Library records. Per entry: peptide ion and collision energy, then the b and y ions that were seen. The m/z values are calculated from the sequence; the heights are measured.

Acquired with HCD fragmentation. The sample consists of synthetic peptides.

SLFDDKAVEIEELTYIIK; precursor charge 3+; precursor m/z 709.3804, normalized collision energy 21
(147.113, 100) "y1"
(201.123, 380) "b2"
(260.197, 100) "y2"
(348.192, 50) "b3"
(373.281, 60) "y3"
(440.263, 20) "y7²⁺"
(463.219, 20) "b4"
(503.248, 120) "b9²⁺"
(504.784, 50) "y8²⁺"
(536.344, 160) "y4"
(559.790, 120) "b10²⁺"
(561.326, 140) "y9²⁺"
(578.246, 20) "b5"
(624.311, 180) "b11²⁺"
(625.848, 30) "y10²⁺"
(637.392, 270) "y5"
(688.833, 200) "b12²⁺"
(706.341, 10) "b6"
(745.375, 60) "b13²⁺"
(750.476, 230) "y6"
(777.378, 50) "b7"
(795.898, 70) "b14²⁺"
(832.461, 40) "y14²⁺"
(876.446, 130) "b8"
(877.430, 60) "b15²⁺"
(879.519, 350) "y7"
(889.975, 180) "y15²⁺"
(933.972, 50) "b16²⁺"
(963.509, 999) "y16²⁺"
(990.514, 50) "b17²⁺"
(1005.489, 350) "b9"
(1008.561, 310) "y8"
(1118.573, 110) "b10"
(1121.645, 70) "y9"
(1247.615, 30) "b11"
(1250.688, 30) "y10"
(1376.658, 30) "b12"

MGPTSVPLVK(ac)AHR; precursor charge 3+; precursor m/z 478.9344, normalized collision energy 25
(175.119, 55) "y1"
(189.069, 148) "b2"
(277.164, 37) "y4²⁺"
(312.178, 55) "y2"
(326.698, 55) "y5²⁺"
(383.215, 130) "y3"
(431.767, 592) "y7²⁺"
(481.301, 92) "y8²⁺"
(524.817, 240) "y9²⁺"
(553.320, 203) "y4"
(573.270, 37) "b6"
(575.341, 296) "y10²⁺"
(623.867, 481) "y11²⁺"
(652.389, 999) "y5"
(862.526, 758) "y7"
(961.594, 37) "y8"
(1048.626, 19) "y9"

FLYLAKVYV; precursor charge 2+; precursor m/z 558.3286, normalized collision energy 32
(118.086, 170) "y1"
(261.160, 999) "b2"
(281.150, 250) "y2"
(380.218, 70) "y3"
(424.223, 260) "b3"
(508.313, 260) "y4"
(537.307, 60) "b4"
(579.350, 549) "y5"
(608.344, 50) "b5"
(692.434, 360) "y6"
(736.439, 20) "b6"
(835.508, 210) "b7"
(855.497, 539) "y7"
(968.582, 40) "y8"
(998.571, 40) "b8"

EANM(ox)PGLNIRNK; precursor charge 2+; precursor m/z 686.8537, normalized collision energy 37
(147.113, 40) "y1"
(201.087, 60) "b2"
(261.156, 30) "y2"
(315.130, 270) "b3"
(417.257, 60) "y3"
(456.275, 140) "y8²⁺"
(462.165, 40) "b4"
(529.792, 20) "y9²⁺"
(530.341, 40) "y4"
(622.332, 20) "y11²⁺"
(644.384, 120) "y5"
(757.468, 80) "y6"
(814.489, 130) "y7"
(911.542, 999) "y8"
(1058.578, 10) "y9"

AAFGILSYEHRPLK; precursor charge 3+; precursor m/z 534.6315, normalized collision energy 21
(143.081, 170) "b2"
(290.150, 40) "b3"
(347.171, 30) "b4"
(460.255, 30) "b5"
(515.277, 60) "y8²⁺"
(571.819, 190) "y9²⁺"
(628.362, 90) "y10²⁺"
(656.872, 539) "y11²⁺"
(730.406, 999) "y12²⁺"
(765.925, 100) "y13²⁺"

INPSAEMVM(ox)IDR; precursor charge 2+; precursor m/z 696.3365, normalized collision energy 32
(175.119, 470) "y1"
(228.134, 519) "b2"
(290.146, 110) "y2"
(403.230, 100) "y3"
(490.731, 20) "y8²⁺"
(550.265, 240) "y4"
(582.773, 999) "y10²⁺"
(612.299, 20) "b6"
(639.794, 30) "y11²⁺"
(649.334, 290) "y5"
(780.374, 440) "y6"
(909.417, 370) "y7"
(980.454, 490) "y8"
(1067.486, 519) "y9"
(1102.527, 60) "b10"
(1164.539, 569) "y10"
(1278.582, 40) "y11"

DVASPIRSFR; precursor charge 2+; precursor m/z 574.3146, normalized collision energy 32
(175.119, 160) "y1"
(215.103, 230) "b2"
(286.140, 120) "b3"
(322.187, 20) "y2"
(373.172, 30) "b4"
(388.232, 70) "y6²⁺"
(409.219, 40) "y3"
(431.748, 60) "y7²⁺"
(467.267, 90) "y8²⁺"
(516.801, 999) "y9²⁺"
(565.320, 140) "y4"
(739.410, 20) "b7"
(775.457, 40) "y6"
(826.442, 10) "b8"
(862.489, 20) "y7"
(933.526, 30) "y8"
(973.510, 70) "b9"

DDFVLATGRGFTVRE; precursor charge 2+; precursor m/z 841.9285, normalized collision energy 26
(148.060, 20) "y1"
(231.061, 20) "b2"
(304.162, 20) "y2"
(378.130, 130) "b3"
(403.230, 20) "y3"
(477.198, 110) "b4"
(511.773, 20) "y9²⁺"
(547.291, 20) "y10²⁺"
(590.282, 30) "b5"
(603.833, 20) "y11²⁺"
(653.367, 30) "y12²⁺"
(661.319, 20) "b6"
(708.367, 50) "y6"
(726.902, 999) "y13²⁺"
(768.402, 230) "b14²⁺"
(784.415, 549) "y14²⁺"
(975.489, 40) "b9"
(1179.579, 10) "b11"
(1379.695, 20) "b13"